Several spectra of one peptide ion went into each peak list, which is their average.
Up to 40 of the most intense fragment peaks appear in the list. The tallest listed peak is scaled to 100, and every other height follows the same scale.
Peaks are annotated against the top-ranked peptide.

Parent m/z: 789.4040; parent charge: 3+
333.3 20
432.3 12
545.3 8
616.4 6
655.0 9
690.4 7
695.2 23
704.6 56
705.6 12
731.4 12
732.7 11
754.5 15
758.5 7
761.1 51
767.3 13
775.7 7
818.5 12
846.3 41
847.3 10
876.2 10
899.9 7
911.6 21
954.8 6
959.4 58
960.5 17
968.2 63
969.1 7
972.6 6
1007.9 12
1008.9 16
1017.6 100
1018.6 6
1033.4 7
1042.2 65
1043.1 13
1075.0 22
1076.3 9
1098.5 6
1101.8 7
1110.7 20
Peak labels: 333.3 y3 +DAK; 432.3 y4 +V; 545.3 y5 +L; 616.4 y6 +A; 731.4 y7 +D; 846.3 y8 +D; 959.4 y9 +L; 1042.2 y19²⁺; 1098.5 y20²⁺ +L; 732.7 y20³⁺; 767.3 b7; 655.0 b12²⁺; 704.6 b13²⁺ +V; 761.1 b14²⁺ +L; 818.5 b15²⁺ +D; 876.2 b16²⁺ +D; 911.6 b17²⁺ +A; 968.2 b18²⁺ +L; 1017.6 b19²⁺ +V; 1075.0 b20²⁺ +D; 1110.7 b21²⁺ +A; 695.2 y19³⁺ or b13-H2O²⁺; 847.3 y8 iso1; 960.5 y9 iso1
ID: GILPEKEPDVDDVLDDALVDAK
Est. probability: 99%
Other contenders: n/a
Formula: C103H168N24O39; Matched intensity: 82%

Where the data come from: This one is from Schizosaccharomyces pombe. The spectra were recorded with CID fragmentation. Low-resolution MS/MS; allow 0.5 m/z on fragment masses.